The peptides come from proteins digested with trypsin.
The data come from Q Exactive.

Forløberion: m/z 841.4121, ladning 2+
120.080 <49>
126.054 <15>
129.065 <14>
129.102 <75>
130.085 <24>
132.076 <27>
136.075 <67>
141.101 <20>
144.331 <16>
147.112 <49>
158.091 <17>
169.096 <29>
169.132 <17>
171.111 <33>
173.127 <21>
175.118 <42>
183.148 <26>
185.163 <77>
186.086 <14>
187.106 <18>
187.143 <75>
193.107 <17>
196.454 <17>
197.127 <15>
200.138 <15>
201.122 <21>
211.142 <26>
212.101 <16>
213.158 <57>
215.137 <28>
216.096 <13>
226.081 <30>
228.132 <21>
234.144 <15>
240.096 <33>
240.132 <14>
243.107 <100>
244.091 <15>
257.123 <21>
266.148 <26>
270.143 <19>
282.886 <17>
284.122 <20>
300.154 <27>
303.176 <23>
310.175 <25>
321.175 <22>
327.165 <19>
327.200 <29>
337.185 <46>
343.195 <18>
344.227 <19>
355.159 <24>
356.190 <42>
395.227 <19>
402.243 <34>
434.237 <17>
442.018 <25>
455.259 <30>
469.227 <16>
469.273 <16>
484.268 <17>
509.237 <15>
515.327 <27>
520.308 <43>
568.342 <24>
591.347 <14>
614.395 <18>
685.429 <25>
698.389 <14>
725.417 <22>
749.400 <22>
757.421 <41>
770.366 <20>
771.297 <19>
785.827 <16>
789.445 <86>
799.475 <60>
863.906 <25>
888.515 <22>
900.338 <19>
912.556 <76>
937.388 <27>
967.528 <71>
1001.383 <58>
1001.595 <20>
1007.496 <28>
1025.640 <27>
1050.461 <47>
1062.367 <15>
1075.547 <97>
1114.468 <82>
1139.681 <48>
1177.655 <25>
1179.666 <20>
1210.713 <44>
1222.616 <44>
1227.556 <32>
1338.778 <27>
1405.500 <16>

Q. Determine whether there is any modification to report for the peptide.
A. Yes, oxidation on M9.

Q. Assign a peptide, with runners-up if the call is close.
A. VINQILTEM[Oxidation]DGMSSK - 98%

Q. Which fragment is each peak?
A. 147.11 -> y1; 234.14 -> y2; 321.18 -> y3; 509.24 -> y5; 771.30 -> y7; 900.34 -> y8; 1001.38 -> y9; 1114.47 -> y10; 1227.56 -> y11; 213.16 -> b2; 327.20 -> b3; 455.26 -> b4; 568.34 -> b5; 129.10 -> y1-18; 130.09 -> y1-17; 937.39 -> y9-64; 310.18 -> b3-17; 185.16 -> a2